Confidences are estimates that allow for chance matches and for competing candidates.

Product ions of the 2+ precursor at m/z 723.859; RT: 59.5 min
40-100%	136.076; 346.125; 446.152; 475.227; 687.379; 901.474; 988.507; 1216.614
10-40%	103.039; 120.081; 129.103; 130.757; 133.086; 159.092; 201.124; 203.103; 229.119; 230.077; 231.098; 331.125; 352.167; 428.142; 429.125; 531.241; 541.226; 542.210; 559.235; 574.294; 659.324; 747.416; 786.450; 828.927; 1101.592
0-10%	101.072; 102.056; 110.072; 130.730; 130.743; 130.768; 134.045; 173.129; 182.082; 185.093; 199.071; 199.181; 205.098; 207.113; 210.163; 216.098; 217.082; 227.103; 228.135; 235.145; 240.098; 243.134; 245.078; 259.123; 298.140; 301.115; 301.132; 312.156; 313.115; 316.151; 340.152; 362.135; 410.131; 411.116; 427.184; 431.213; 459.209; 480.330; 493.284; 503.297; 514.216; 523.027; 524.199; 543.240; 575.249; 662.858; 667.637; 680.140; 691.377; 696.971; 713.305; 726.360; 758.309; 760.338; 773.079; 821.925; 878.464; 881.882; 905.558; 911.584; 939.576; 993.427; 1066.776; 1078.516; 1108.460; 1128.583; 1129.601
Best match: TEDLSDVLVRQGD 99%
Mods: none
Elemental formula: C59H99N17O25
Monoisotopic mass: 1445.6998 Da
Matched intensity: 46%
Backbone bonds with an ion: 10 of 12
Measured neutral mass: 1445.703 Da
Residues the ladder does not order: T1-E2, Q11-G12
Peak assignments:
mz,ion
101.072,imm Q
102.056,imm E
134.045,y1+
173.129,LS-CO internal
201.124,LS internal
203.103,a2+
217.082,ED-CO internal
229.119,DL internal
231.098,b2+
245.078,ED internal
298.140,DLS-H2O internal
301.115,y3-H2O+
316.151,DLS internal
346.125,b3+
431.213,a4+
459.209,b4+
475.227,y4+
574.294,y5+
687.379,y6+
760.338,b7+
786.450,y7+
901.474,y8+
988.507,y9+
1101.592,y10+
1128.583,b10+
1216.614,y11+

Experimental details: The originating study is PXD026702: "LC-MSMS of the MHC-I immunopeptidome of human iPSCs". The biological material was derived from Homo sapiens. Recorded for this sample: strain: Fibro-iPSC; material: cells; treatment: untreated; extract: MHC class I immunoprecipitation (W6/32). The samples were not digested with a protease. The mass spectrometer was Q Exactive HF.